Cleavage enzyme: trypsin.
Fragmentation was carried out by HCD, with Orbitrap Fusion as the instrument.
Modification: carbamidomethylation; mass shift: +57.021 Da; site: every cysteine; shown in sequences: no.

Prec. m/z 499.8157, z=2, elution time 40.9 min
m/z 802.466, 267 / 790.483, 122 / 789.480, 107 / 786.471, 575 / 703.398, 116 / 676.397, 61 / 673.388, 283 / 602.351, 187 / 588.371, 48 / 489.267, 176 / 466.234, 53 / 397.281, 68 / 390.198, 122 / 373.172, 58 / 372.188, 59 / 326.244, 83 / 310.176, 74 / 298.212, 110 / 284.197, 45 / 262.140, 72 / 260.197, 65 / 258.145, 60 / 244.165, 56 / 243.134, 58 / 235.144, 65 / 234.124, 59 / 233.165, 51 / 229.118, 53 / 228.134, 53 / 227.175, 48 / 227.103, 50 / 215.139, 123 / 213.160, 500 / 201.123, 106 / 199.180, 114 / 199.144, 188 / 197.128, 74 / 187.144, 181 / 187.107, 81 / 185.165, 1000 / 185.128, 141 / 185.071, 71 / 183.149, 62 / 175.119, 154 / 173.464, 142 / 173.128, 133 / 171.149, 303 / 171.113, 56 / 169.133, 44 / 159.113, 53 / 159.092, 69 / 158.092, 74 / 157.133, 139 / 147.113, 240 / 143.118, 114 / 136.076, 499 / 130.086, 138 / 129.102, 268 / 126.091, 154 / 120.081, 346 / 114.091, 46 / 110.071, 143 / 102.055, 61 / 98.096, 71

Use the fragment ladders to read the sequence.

Given a precursor m/z of 499.8157 and a charge of 2+, the neutral mass equals 997.617 Da.

y series, C-terminal end first, starting from the mass of water plus a proton (19.018):
y1 147.113: +128.095 = K
y2 262.140: +115.027 = D
y3 390.198: +128.058 = Q
y4 489.267: +99.069 = V
y5 602.351: +113.084 = L/I
y6 673.388: +71.037 = A
y7 786.471: +113.083 = L/I
From the end of the y ladder to the whole peptide (MH+): 212.15 = a mass that would fit L/I + V

The b ions, taken from the N-terminus, build up from a proton (1.007):
b2 213.160: +212.153 = a mass that would fit L/I + V
b3 326.244: +113.084 = L/I
b4 397.281: +71.037 = A

What the steps support is <212.153>LALVQDK; they leave the rest open. L is written for L/I.

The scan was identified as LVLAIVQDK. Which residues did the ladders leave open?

The gap of 212.153 is LV, calculated 212.152.
Its calculated mass is 997.617 Da, and the precursor gives 997.617.

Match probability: 0.99
Annotated peaks: 185.17 a2 | 786.47 y7 | 213.16 b2 | 673.39 y6 | 129.10 y1-H2O | 147.11 y1 | 602.35 y5 | 489.27 y4 | 130.09 y1-NH3 | 390.20 y3 | 326.24 b3 | 262.14 y2 | 397.28 b4 | 372.19 y3-H2O | 373.17 y3-NH3 | 284.20 int(VLA)
Looks chimeric with: VVVDALSGLK [z=2] - 199.14 b2 | 260.20 y2 | 298.21 b3 | 588.37 y6 | 703.40 y7 | 802.47 y8